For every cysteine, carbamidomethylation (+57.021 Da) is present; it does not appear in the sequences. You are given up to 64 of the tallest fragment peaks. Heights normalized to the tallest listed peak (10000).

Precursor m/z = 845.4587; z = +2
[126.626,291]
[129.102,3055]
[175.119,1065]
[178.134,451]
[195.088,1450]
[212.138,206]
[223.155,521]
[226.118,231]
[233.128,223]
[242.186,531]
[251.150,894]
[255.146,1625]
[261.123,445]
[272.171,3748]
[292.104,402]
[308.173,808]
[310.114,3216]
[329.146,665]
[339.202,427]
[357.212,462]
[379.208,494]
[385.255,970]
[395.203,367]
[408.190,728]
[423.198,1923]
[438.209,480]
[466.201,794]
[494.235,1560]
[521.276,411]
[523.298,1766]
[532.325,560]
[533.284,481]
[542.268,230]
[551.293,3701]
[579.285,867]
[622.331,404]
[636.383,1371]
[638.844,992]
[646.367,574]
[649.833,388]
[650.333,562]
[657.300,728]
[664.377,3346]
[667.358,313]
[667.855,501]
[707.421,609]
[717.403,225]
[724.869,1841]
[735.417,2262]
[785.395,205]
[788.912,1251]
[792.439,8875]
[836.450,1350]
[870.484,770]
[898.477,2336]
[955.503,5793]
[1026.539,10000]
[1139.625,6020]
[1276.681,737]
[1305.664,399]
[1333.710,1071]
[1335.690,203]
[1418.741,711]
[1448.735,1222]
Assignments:
175.119 → y(1) +R
272.171 → y(2) +P
385.255 → y(3) +I
532.325 → y(4) +F
792.439 → y(6) +PY
955.503 → y(7) +Y
1026.539 → y(8) +A
1139.625 → y(9) +L
1276.681 → y(10) +H
638.844 → y(10)²⁺
1333.710 → y(11) +G
667.358 → y(11)²⁺
1448.735 → y(12) +D
724.869 → y(12)²⁺
788.912 → y(13)²⁺ +K
242.186 → b(2) +LK
357.212 → b(3) +D
551.293 → b(5) +GH
664.377 → b(6) +L
735.417 → b(7) +A
898.477 → b(8) +Y
1305.664 → b(11) +PYF
1418.741 → b(12) +I
255.146 → y(2)-NH3
339.202 → b(3)-H2O
533.284 → b(5)-H2O
646.367 → b(6)-H2O
717.403 → b(7)-H2O
523.298 → a(5)
636.383 → a(6)
707.421 → a(7)
870.484 → a(8)
836.450 → parent-H2O²⁺
195.088 → int(GH)
223.155 → int(HL-CO)
233.128 → int(YP-CO)
251.150 → int(HL)
261.123 → int(YP)
308.173 → int(GHL)
310.114 → int(DGH)
379.208 → int(GHLA)
408.190 → int(PYF)
423.198 → int(DGHL)
438.209 → int(KDGH)
521.276 → int(PYFI)
667.855 → y(11)²⁺ iso1
Top hit: LKDGHLAYPYFIPR
How sure: secure, 99%
Chemical formula: C82H120N20O19
Calculated mass: 1688.9039 Da
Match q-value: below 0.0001

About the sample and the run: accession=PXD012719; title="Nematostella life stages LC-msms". Sample species: Nematostella vectensis. Proteins were subjected to digestion with trypsin. How were the spectra acquired? On Q Exactive, using HCD.